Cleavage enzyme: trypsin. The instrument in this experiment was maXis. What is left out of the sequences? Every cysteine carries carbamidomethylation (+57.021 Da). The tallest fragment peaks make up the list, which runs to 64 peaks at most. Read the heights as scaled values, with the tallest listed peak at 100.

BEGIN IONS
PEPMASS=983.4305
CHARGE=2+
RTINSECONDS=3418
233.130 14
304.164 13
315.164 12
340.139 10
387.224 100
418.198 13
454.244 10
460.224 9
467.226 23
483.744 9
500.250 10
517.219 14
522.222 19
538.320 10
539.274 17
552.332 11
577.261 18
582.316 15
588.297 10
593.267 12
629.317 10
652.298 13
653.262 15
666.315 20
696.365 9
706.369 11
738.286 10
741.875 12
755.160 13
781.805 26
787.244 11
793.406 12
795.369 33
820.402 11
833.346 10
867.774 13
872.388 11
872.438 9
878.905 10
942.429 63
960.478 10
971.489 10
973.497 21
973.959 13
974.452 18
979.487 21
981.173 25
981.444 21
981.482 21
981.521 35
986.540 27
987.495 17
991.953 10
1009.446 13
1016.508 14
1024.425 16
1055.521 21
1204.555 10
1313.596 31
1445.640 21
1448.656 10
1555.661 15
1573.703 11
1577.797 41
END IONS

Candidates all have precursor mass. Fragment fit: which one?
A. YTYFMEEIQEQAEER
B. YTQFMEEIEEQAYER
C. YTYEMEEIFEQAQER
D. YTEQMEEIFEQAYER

D: YTEQMEEIFEQAYER. In terms of matched b and y ions, the counts are 1 for A, 5 for B, 1 for C and 10 for D.

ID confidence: 99%
Assigned peaks: 942.429 [y7+]; 795.369 [y6+]; 1313.596 [y10+]; 467.226 [y3+]; 1055.521 [y8+]; 666.315 [y5+]; 522.222 [b4+]; 1024.425 [b8+]; 653.262 [b5+]; 1555.661 [y12-NH3+]; 304.164 [y2+]